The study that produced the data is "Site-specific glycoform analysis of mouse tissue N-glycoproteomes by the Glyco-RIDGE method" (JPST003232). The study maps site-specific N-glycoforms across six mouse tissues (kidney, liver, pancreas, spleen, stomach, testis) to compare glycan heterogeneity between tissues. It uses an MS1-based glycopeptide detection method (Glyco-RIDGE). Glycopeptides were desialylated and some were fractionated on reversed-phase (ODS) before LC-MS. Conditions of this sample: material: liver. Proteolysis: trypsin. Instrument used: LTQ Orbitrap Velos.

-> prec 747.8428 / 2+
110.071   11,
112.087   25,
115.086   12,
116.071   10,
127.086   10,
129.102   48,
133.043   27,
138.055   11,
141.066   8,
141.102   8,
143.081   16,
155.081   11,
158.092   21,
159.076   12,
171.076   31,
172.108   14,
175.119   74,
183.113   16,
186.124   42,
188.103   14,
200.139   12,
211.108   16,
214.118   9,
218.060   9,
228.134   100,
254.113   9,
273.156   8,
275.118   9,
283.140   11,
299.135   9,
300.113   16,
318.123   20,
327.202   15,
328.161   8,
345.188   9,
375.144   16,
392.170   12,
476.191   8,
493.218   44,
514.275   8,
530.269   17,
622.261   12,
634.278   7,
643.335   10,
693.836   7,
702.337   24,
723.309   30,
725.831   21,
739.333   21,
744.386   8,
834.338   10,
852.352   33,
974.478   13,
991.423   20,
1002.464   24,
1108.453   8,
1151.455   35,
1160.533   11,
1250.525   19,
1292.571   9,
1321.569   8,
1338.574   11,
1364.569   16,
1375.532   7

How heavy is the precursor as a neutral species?
M = (m/z − 1.00728) × 2 = 1493.671 Da.

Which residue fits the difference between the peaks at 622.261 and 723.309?
The difference is 101.048, which corresponds to threonine (T), residue mass 101.048.

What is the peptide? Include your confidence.
INVC(cam)RETETGC(cam)R
Reliability: firm, 99%
Other candidates: -

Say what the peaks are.
175.119 y1, 392.170 y3, 493.218 y4, 622.261 y5, 723.309 y6, 852.352 y7, 634.278 y10 2+, 228.134 b2, 327.202 b3, 643.335 b5, 1002.464 b8, 1160.533 b10, 158.092 y1-NH3, 318.123 y2-NH3, 375.144 y3-NH3, 476.191 y4-NH3, 834.338 y7-H2O, 991.423 y8-NH3, 1151.455 y9-NH3, 1250.525 y10-NH3, 1364.569 y11-NH3, 211.108 b2-NH3, 200.139 a2, 739.333 prec-NH3 2+, 141.066 internal TG-H2O, 159.076 internal TG, 186.124 internal NV-CO, 214.118 internal NV, 218.060 internal GC(cam), 112.087 imm R-NH3, 133.043 imm C(cam)